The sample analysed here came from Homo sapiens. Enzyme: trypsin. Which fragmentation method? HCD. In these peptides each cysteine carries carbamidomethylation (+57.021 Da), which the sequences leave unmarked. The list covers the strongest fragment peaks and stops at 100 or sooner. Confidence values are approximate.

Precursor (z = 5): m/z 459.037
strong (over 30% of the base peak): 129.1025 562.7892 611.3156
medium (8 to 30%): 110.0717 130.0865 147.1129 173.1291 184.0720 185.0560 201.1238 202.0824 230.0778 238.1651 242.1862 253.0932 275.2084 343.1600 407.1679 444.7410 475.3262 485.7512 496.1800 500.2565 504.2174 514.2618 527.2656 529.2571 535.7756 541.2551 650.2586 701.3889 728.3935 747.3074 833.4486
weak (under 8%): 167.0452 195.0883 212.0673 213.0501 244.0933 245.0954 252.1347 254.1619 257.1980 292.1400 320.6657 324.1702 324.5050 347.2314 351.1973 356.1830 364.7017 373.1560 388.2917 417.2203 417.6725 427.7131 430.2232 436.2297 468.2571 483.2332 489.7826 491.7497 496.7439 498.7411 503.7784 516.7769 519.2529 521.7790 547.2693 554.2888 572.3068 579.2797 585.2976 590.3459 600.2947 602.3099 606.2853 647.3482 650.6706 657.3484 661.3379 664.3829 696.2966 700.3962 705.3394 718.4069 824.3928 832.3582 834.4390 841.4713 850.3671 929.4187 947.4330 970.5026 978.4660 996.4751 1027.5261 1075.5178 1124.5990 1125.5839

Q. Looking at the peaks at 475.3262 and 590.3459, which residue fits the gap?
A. Spacing 115.0197 -> aspartate (D), residue mass 115.0269.

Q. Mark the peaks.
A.
y1 147.1129
y2 275.2084
y3 388.2917
y4 475.3262
y4^2+ 238.1651
y5 590.3459
y6 718.4069
y7^2+ 417.2203
y8 970.5026
y8^2+ 485.7512
y8^3+ 324.1702
y9 1027.5261
y9^2+ 514.2618
y10^2+ 562.7892
y11^2+ 611.3156
b2 230.0778
b3 343.1600
b7^2+ 436.2297
b8^2+ 500.2565
b9^2+ 535.7756
b12^2+ 661.3379
b16^3+ 606.2853
y1-18 129.1025
y1-17 130.0865
y2-18 257.1980
y6-18 700.3962
y6-17 701.3889
y6-17^2+ 351.1973
y11-18^2+ 602.3099
y15-17^2+ 824.3928
b2-18 212.0673
b2-17 213.0501
b7-17^2+ 427.7131
b9-17^2+ 527.2656
a2 202.0824
int. SL-28 173.1291
int. GH 195.0883
int. SL 201.1238
int. LK 242.1862
int. DQ 244.0933
int. PM(ox) 245.0954
int. PPG 252.1347
int. HD 253.0932
int. RP 254.1619
int. PGH 292.1400
int. PM(ox)Q 373.1560
int. PGHD 407.1679
int. HDQD 496.1800
int. PPGHD 504.2174
int. RPM(ox)Q 529.2571
imm(H) 110.0717
y8^3+ isotope 324.5050

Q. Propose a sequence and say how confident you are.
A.
1. NDLKRPM(ox)QAPPGHDQDSLKK	high